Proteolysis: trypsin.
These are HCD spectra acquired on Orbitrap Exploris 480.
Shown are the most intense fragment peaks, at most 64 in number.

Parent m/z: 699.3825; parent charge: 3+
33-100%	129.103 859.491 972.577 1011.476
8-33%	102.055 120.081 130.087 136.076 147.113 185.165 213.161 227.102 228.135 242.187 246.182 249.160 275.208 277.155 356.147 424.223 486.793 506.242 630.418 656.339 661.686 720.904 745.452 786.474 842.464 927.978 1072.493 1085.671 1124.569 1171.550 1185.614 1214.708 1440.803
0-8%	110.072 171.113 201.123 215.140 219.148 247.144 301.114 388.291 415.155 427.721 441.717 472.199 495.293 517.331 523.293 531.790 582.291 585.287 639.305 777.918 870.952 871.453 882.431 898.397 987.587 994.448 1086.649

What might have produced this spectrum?
* LKNGENPEEILNDLEIKK, firm, 99%

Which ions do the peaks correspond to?
y1 at 147.11, y2 at 275.21, y3 at 388.29, y4 at 517.33, y5 at 630.42, y6 at 745.45, y7 at 859.49, y8 at 972.58, y8++ at 486.79, y9 at 1085.67, y10 at 1214.71, y12 at 1440.80, y12++ at 720.90, y13++ at 777.92, y15++ at 870.95, y16++ at 927.98, y17+++ at 661.69, b2 at 242.19, b6 at 656.34, b8 at 882.43, b8++ at 441.72, b9 at 1011.48, b9++ at 506.24, b10 at 1124.57, y1-H2O at 129.10, y1-NH3 at 130.09, y7-NH3 at 842.46, b6-NH3 at 639.31, b9-NH3 at 994.45, internal PE at 227.10, internal LN at 228.14, internal NGE at 301.11, internal PEE at 356.15, internal NGEN at 415.16, imm(E) at 102.06, y15++ isotope at 871.45